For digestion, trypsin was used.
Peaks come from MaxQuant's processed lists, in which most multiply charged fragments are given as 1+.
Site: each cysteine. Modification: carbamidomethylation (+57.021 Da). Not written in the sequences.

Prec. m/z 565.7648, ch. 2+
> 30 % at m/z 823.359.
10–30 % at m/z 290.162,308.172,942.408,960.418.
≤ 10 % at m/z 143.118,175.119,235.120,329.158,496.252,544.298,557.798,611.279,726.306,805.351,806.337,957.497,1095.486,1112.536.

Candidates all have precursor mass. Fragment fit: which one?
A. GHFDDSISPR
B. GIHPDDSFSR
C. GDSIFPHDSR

B, which is GIHPDDSFSR. Match counts for b and y ions: 1 for A, 7 for B and 2 for C.

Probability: 99%
Ions assigned:
175.12 → y1 +R
496.25 → y4 +SFS
611.28 → y5 +D
726.31 → y6 +D
823.36 → y7 +P
960.42 → y8 +H
308.17 → b3 +GIH
805.35 → y7-18
806.34 → y7-17
942.41 → y8-18
290.16 → b3-18
143.12 → a2
235.12 → int(HP)